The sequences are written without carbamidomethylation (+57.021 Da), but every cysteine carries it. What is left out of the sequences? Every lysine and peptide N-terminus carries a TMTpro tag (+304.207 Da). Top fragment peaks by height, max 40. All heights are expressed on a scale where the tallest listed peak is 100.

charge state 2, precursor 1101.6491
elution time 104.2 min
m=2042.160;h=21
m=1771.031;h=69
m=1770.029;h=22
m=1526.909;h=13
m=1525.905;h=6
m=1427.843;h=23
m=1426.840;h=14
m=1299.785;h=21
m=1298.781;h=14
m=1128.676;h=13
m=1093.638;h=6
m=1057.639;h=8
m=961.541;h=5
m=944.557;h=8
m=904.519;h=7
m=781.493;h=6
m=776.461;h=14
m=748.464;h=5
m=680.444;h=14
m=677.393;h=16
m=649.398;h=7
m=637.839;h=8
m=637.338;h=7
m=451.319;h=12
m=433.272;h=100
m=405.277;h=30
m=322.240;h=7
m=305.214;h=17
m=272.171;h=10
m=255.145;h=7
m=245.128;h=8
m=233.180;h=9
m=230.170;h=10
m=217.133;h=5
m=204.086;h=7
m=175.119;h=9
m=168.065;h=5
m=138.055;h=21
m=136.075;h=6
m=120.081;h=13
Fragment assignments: y1 (175.119) | y2 (272.171) | y6 (680.444) | y7 (781.493) | y8 (944.557) | y9 (1057.639) | y10 (1128.676) | y12 (1298.781) | y13 (1426.840) | y14 (1525.905) | y16 (1770.029) | b1 (433.272) | b3 (677.393) | b4 (776.461) | b5 (904.519) | b6 (961.541) | y2-NH3 (255.145) | a1 (405.277) | a3 (649.398) | a4 (748.464) | int(PF-CO) (217.133) | int(PF) (245.128) | immonium F (120.081) | immonium Y (136.075) | intact tag (305.214) | y12 iso1 (1299.785) | y13 iso1 (1427.843)
Peptide call: QPFVQGLALYTPVVLPR (confidence 99%)
Modifications: only the fixed ones; Monoisotopic mass: 2201.2897 Da; Bonds covered: 12 of 16; Observed mass: 2201.284 Da; Order not shown by the fragments: P2-F3, P12-L15

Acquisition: The biological material was derived from Homo sapiens. Enzyme: trypsin. Mass spectrometer Orbitrap Exploris 480, fragmentation HCD.